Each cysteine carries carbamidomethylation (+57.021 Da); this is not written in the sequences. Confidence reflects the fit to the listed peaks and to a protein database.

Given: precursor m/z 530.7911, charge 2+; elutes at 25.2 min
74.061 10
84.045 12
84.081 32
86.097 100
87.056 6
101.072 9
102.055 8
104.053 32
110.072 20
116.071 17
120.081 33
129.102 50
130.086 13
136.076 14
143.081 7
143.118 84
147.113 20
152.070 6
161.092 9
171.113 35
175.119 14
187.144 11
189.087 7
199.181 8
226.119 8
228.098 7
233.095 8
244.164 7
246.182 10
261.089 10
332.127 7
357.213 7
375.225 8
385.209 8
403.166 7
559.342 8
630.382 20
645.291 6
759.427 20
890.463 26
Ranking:
1. AVMEAAIEVK: firm
Mass error: +4.0 ppm
Matched intensity: 73%
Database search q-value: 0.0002
Organism: Anaerostipes caccae
Precursor neutral mass: 1059.568 Da
Peak labels:
- immonium E-H2O, 84.045
- immonium K-NH3, 84.081
- immonium L/I, 86.097
- immonium E, 102.055
- immonium M, 104.053
- y1-H2O, 129.102
- y1-NH3, 130.086
- AA internal, 143.081
- a2, 143.118
- y1, 147.113
- b2, 171.113
- ME-CO internal, 233.095
- y2, 246.182
- ME internal, 261.089
- MEA internal, 332.127
- y3-H2O, 357.213
- y3, 375.225
- EAAI internal, 385.209
- MEAA internal, 403.166
- y5, 559.342
- y6, 630.382
- y7, 759.427
- y8, 890.463

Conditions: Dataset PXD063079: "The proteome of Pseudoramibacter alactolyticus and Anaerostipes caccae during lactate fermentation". The study covers Anaerostipes caccae and Pseudoramibacter alactolyticus. Digestion enzyme: trypsin. Setup: Q Exactive, HCD.